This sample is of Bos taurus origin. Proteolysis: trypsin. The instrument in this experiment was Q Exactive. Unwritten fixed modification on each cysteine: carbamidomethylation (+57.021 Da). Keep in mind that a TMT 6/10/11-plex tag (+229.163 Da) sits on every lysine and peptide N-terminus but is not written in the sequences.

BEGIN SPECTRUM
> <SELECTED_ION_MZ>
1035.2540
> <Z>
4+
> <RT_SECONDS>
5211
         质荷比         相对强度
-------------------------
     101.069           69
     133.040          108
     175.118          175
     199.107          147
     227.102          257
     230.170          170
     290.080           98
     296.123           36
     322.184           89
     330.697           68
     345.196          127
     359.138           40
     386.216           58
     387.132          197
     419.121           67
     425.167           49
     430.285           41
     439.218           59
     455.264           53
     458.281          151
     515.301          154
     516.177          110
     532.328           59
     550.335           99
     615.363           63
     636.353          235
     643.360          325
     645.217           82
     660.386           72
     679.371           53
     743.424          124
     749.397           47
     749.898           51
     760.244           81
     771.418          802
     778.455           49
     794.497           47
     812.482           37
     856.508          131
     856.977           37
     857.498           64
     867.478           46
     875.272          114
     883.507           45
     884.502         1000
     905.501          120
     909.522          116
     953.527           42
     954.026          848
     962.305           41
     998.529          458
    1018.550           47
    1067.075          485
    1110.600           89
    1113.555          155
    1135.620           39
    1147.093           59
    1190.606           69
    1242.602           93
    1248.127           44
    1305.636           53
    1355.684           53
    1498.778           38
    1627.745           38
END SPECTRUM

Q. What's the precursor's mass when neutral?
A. Multiplying (m/z − 1.00728) by 4 gives a neutral mass of 4136.987 Da.

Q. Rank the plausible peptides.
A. DIGQQLPECEEDDSCPEPPKIEN[+0.9840]GYVEYLVR
Chance of being right: 0.90

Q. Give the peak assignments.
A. b6 = 884.502, y14²⁺ = 954.026, b5 = 771.418, y16²⁺ = 1067.075, y8 = 998.529, b4 = 643.360, int PE = 227.102, y14³⁺ = 636.353, int PEC = 387.132, y1 = 175.118, whole tag = 230.170, y9 = 1113.555, b3 = 515.301, b2 = 458.281, int PE-CO = 199.107, a6 = 856.508, b1 = 345.196, a5 = 743.424, y13²⁺ = 905.501, int PPKIEN[+0.9840] = 909.522, int PECE = 516.177, y4 = 550.335, int EC = 290.080, y10 = 1242.602, b8 = 1110.600, int PECEE = 645.217, int PECEED = 760.244, y18²⁺ = 1190.606, int ECE = 419.121, a4 = 615.363, y4-H2O = 532.328, y17²⁺ = 1147.093, y20²⁺ = 1305.636, y11 = 1355.684, y5 = 679.371, y6 = 778.455, y15²⁺ = 1018.550, int PPKIE = 794.497, b6-NH3 = 867.478, y19²⁺ = 1248.127, a2 = 430.285, y25²⁺ = 1627.745, y12²⁺ = 856.977

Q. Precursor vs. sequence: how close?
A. Theory gives m/z 1035.2473; the error is then +6.5 ppm.

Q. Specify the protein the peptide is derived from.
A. Haptoglobin (HP, Q2TBU0), residues 73 to 103.

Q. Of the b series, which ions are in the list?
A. b1, b2, b3, b4, b5, b6 and b8.

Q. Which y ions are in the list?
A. y1, y4, y5, y6, y8, y9, y10, y11, y12, y13, y14, y15, y16, y17, y18, y19, y20 and y25.